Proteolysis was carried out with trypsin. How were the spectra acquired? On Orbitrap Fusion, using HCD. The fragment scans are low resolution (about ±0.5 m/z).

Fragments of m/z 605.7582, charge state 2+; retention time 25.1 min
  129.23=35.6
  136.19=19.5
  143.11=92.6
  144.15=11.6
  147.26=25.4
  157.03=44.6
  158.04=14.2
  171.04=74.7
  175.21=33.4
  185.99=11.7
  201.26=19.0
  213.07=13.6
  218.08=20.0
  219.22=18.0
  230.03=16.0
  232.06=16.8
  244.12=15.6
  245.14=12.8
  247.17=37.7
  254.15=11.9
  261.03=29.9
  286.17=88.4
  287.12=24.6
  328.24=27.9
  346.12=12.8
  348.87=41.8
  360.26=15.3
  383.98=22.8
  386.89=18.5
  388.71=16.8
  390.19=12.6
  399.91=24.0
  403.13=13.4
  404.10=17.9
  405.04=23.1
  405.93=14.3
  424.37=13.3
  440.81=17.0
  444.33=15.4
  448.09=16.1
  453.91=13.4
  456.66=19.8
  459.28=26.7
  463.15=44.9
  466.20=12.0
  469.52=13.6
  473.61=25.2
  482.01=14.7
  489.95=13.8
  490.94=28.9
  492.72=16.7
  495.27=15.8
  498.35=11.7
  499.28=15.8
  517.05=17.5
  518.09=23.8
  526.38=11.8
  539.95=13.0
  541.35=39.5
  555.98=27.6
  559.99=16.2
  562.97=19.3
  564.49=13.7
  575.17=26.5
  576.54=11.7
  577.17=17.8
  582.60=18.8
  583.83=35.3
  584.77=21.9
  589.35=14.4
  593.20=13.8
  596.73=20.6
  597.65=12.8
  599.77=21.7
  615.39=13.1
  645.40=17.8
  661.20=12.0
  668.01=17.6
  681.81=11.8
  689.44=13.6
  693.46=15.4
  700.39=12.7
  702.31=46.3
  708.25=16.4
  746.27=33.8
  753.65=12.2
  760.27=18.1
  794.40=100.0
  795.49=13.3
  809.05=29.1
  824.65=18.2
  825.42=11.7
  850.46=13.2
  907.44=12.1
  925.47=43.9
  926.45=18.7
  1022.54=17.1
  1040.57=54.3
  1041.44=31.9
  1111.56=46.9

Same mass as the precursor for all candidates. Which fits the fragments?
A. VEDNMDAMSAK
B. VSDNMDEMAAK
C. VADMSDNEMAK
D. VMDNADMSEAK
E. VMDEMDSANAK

C. A count of matched b and y ions gives 7 for A, 5 for B, 11 for C, 6 for D and 9 for E.

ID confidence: 99%
Marked peaks:
129.23	y1-H2O+
143.11	a2+
147.26	y1+
171.04	b2+
218.08	y2+
286.17	b3+
463.15	y8++
596.73	precursor-H2O++
794.40	y7+
795.49	y7+ 13C
925.47	y8+
926.45	y8+ 13C
1040.57	y9+
1041.44	y9+ 13C
1111.56	y10+